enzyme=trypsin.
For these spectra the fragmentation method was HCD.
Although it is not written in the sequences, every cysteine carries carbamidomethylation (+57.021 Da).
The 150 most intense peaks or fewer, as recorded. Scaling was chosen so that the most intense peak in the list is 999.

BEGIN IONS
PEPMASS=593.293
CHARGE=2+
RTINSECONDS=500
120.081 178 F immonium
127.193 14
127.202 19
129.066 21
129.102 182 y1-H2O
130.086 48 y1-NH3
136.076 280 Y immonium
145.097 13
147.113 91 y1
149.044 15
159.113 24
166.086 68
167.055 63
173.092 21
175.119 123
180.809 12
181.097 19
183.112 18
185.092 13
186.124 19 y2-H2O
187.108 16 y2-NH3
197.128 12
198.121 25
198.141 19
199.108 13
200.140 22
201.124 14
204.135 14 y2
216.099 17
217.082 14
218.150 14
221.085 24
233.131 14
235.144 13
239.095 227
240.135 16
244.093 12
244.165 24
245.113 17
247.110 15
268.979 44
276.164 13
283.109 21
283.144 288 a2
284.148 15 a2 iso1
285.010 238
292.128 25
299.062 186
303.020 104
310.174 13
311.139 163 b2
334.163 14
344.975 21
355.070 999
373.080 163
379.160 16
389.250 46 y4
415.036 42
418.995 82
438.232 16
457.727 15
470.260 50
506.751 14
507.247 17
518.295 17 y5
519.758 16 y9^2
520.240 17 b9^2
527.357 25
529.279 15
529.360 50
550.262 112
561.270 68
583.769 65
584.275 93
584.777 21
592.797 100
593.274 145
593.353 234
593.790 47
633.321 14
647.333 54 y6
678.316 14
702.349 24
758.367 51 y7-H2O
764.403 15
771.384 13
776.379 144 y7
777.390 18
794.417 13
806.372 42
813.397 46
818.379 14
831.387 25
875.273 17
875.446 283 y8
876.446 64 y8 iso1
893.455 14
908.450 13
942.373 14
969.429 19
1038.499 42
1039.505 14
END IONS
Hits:
#1 FYVEEEGKGK [firm, 99%]
Modifications: none
Chemical formula: C54H80N12O18
Calculated mass: 1184.5714 Da
Share of listed intensity explained: 31%
Backbone bonds with an ion: 8 of 9
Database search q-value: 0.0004
Measured neutral mass: 1184.571 Da